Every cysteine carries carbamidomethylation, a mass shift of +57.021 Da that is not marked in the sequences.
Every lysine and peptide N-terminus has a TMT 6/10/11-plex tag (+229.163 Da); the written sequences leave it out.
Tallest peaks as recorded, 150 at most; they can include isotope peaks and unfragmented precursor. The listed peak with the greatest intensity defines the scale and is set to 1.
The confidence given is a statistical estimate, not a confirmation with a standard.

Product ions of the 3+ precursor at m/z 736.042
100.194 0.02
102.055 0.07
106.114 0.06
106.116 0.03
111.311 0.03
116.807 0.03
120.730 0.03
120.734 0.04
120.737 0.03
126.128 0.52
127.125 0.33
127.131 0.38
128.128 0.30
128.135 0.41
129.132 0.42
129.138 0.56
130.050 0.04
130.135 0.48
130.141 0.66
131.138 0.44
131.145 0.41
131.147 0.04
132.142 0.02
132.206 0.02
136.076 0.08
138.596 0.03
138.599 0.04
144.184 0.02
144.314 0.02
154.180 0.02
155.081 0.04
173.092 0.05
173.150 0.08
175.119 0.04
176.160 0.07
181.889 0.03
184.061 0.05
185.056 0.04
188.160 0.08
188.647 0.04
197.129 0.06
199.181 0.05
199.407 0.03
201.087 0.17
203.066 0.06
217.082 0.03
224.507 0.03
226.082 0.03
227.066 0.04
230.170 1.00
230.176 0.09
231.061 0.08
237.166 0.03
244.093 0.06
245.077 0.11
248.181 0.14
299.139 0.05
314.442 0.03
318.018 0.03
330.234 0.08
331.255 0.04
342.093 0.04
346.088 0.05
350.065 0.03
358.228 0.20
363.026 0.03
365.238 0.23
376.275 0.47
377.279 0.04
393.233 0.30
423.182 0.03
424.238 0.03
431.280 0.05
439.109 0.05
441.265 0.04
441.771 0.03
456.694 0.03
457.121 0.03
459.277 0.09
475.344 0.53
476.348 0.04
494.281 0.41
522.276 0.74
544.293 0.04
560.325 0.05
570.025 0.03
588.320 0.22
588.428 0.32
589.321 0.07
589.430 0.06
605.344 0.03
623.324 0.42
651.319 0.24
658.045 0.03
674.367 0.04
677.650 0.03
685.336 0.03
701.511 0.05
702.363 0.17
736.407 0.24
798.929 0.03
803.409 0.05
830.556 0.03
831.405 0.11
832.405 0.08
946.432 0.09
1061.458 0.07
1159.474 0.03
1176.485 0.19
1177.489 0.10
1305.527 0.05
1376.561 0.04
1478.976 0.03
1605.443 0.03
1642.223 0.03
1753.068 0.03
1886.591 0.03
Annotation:
mz,ion
102.06,imm. E
126.13,reporter ion
127.13,reporter ion
127.13,reporter ion
128.13,reporter ion
128.14,reporter ion
129.13,reporter ion
129.14,reporter ion
130.14,reporter ion
130.14,reporter ion
131.14,reporter ion
131.15,reporter ion
131.15,reporter ion
132.14,reporter ion iso1
230.17,tag ion
330.23,a1
346.09,int. DDD
358.23,b1
376.28,y1
377.28,y1 iso1
431.28,a2
441.27,b2-H2O
459.28,b2
475.34,y2
476.35,y2 iso1
560.33,a3
588.32,b3
588.43,y3
589.32,b3 iso1
589.43,y3 iso1
674.37,a4
685.34,b4-NH3
701.51,y4
702.36,b4
803.41,a5
830.56,y5
831.41,b5
832.41,b5 iso1
946.43,b6
1061.46,b7
1176.49,b8
1177.49,b8 iso1
1305.53,b9
1376.56,b10
Candidate peptides:
#1 QTENEDDDEAEIIVK, 99%
PTMs: only the fixed ones; Chemical formula: C87[13C]8H154N20[15N]2O37; Calculated monoisotopic mass: 2205.1054 Da; Intensity explained: 63%; Backbone bonds with an ion: 14 of 14; Protein match: Poly(U)-binding-splicing factor hfp (hfp, Q8T6B9); Order not fixed by the main ion series: none

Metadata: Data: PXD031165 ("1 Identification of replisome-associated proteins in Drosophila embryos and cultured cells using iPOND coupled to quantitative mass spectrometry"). The sample material stems from Drosophila melanogaster. Enzyme used for proteolysis: trypsin. Spectra were acquired by HCD fragmentation.